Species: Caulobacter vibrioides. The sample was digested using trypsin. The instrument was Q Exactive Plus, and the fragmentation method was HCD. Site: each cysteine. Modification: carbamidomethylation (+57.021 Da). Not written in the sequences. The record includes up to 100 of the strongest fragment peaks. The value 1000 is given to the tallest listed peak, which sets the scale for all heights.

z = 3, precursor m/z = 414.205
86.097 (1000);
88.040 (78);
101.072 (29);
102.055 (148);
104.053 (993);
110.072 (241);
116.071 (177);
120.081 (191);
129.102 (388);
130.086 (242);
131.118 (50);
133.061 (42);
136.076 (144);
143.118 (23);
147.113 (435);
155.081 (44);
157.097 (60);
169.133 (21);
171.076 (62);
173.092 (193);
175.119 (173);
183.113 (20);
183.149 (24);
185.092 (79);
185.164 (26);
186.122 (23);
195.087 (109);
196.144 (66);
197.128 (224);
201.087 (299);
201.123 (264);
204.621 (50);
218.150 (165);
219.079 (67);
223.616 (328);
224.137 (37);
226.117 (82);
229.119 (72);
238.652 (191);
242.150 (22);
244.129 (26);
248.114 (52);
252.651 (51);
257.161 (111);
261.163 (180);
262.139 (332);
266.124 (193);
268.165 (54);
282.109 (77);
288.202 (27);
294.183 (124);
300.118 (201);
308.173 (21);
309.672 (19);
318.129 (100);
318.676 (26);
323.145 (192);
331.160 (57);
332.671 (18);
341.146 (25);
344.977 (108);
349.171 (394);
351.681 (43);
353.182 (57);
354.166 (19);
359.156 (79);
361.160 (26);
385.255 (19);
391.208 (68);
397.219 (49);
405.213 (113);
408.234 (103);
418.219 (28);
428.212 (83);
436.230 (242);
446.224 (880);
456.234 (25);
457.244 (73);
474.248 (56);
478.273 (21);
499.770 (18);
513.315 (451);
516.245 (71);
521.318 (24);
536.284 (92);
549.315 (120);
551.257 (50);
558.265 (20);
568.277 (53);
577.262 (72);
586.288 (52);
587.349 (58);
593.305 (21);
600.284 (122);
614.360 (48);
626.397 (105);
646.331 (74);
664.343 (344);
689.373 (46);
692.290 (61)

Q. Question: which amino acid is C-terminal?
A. Lysine, written K.

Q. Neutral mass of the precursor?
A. First m/z − 1.00728, then × 3: 1239.593 Da.

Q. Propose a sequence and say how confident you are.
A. AGHGLLDMPSDK - secure, 99%

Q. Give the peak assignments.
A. [(86.10, "imm. L/I"), (88.04, "imm. D"), (101.07, "a2"), (104.05, "imm. M"), (110.07, "imm. H"), (129.10, "y1-H2O"), (130.09, "y1-NH3"), (147.11, "y1"), (157.10, "PS-CO internal"), (185.09, "PS internal"), (195.09, "GH internal"), (201.12, "LD-CO internal"), (223.62, "y4(2+)"), (229.12, "LD internal"), (244.13, "y2-H2O"), (248.11, "b3-H2O"), (262.14, "y2"), (266.12, "b3"), (282.11, "PSD-H2O internal"), (300.12, "PSD internal"), (308.17, "HGL internal"), (323.15, "b4"), (331.16, "y3-H2O"), (332.67, "b7(2+)"), (349.17, "y3"), (408.23, "a5"), (418.22, "b5-H2O"), (428.21, "y4-H2O"), (436.23, "b5"), (446.22, "y4"), (521.32, "a6"), (549.32, "b6"), (577.26, "y5"), (646.33, "b7-H2O"), (664.34, "b7"), (692.29, "y6")]

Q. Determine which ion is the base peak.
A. The peak at m/z 86.097 is imm. L/I: the immonium ion of leucine or isoleucine.

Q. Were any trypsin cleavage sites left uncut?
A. No.

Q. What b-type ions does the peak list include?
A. b3, b4, b5, b6 and b7.

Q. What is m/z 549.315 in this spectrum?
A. The identity of the m/z 549.315 peak is b6: the first 6 residues (AGHGLL), charge 1+.